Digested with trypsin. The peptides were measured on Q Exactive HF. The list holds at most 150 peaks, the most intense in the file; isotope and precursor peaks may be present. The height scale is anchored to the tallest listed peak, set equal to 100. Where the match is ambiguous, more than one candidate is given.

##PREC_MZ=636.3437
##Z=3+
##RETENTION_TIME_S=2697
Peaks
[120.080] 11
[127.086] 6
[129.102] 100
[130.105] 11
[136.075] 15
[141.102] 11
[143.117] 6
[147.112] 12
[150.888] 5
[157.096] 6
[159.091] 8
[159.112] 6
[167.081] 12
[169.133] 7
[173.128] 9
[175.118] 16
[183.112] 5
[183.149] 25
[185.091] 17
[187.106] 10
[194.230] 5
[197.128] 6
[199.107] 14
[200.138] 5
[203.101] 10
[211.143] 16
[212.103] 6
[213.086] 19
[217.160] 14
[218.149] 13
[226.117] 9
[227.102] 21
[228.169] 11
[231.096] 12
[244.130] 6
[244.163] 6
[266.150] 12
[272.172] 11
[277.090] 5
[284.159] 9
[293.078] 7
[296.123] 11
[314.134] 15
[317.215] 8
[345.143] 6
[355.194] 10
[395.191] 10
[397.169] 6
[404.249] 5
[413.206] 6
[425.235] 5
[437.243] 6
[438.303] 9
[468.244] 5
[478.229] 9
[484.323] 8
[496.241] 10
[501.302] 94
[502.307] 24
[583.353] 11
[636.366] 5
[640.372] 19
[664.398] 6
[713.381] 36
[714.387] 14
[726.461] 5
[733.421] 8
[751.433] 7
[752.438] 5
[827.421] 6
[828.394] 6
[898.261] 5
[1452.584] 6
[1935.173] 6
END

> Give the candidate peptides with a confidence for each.
KVPLPESVTENPDPSVAK - firm

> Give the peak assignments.
129.102 y1-H2O, 501.302 y5, 713.381 y7, 502.307 y5 M+1, 211.143 b2-NH3, 314.134 int. PES, 714.387 y7 M+1, 218.149 y2, 147.112 y1, 266.150 int. PSV-H2O, 130.105 y1-H2O M+1, 228.169 b2, 296.123 int. PES-H2O, 355.194 int. PSVA, 496.241 int. PDPSV, 284.159 int. PSV, 438.303 b4, 317.215 y3, 733.421 b7-H2O, 751.433 b7, 664.398 b6, 397.169 int. PDPS, 159.112 y3^2, 827.421 y8, 404.249 y4, 752.438 b7 M+1, 200.138 y2-H2O

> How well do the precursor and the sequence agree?
Theory gives m/z 636.3422; the error is then +2.4 ppm.